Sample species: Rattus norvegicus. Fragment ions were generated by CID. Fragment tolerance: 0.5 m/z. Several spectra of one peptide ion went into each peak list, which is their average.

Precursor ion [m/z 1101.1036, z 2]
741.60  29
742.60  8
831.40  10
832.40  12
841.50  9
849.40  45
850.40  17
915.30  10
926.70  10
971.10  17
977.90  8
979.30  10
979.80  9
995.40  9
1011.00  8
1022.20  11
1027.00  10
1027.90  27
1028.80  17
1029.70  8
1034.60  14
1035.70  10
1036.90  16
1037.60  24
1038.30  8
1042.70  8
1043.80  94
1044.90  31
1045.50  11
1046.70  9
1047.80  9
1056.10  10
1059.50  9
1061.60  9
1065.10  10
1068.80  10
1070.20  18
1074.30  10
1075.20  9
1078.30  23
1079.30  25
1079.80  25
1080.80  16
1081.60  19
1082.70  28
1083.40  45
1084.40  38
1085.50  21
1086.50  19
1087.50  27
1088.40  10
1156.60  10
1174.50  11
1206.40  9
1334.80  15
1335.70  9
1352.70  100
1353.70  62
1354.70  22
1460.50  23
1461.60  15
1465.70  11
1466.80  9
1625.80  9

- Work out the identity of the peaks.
  y7 (741.60), y9 +GK (926.70), y13 (1352.70), y15 +C[Carbamidomethyl]I (1625.80), y18^2+ +QGF (979.80), y19^2+ +K (1043.80), b7 (849.40), b9 +PV (1045.50), b10 +E (1174.50), y13-H2O (1334.80), b7-H2O (831.40), b7-NH3 (832.40), y11 or b10-H2O (1156.60), y7 13C (742.60), b7 13C (850.40), b9 13C (1046.70), y13-H2O 13C (1335.70), y13 13C (1353.70)

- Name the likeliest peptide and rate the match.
  DKQGFC[Carbamidomethyl]IPVETGKPGLLLTK [secure, 99%]